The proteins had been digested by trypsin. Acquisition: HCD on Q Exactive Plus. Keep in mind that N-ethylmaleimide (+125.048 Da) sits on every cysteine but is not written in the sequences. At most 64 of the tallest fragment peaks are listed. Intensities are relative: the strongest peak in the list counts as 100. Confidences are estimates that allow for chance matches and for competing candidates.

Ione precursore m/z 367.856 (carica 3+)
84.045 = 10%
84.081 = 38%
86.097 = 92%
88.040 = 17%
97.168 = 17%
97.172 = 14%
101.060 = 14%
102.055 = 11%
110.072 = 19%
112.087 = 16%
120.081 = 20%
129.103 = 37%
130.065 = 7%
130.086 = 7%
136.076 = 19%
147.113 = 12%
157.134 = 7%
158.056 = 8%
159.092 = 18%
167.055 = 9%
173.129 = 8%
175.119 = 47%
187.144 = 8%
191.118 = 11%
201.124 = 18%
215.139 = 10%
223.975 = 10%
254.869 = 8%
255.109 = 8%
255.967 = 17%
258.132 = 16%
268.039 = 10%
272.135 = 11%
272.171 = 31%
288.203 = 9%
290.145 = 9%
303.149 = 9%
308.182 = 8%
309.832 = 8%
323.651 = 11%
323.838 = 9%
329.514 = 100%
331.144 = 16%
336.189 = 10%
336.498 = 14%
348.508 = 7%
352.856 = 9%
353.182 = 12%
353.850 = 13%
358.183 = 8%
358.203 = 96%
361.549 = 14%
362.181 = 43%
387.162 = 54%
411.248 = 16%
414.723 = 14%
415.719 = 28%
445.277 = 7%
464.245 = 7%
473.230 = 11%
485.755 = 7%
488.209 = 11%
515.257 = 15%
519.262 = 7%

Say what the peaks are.
| m/z | ion |
|---|---|
| 175.119 | y1 +R |
| 272.171 | y2 +P |
| 358.203 | y5 2+ +TWR |
| 415.719 | y6 2+ +D |
| 329.514 | y7 3+ +R |
| 272.135 | b2 +DR |
| 387.162 | b3 +D |
| 488.209 | b4 +T |
| 411.248 | y3-NH3 |
| 255.109 | b2-NH3 |
| 88.040 | a1 |
| 362.181 | precursor-NH3 3+ |
| 112.087 | imm. R-NH3 |
| 159.092 | imm. W |

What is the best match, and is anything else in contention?
* DRDTWRPR	98%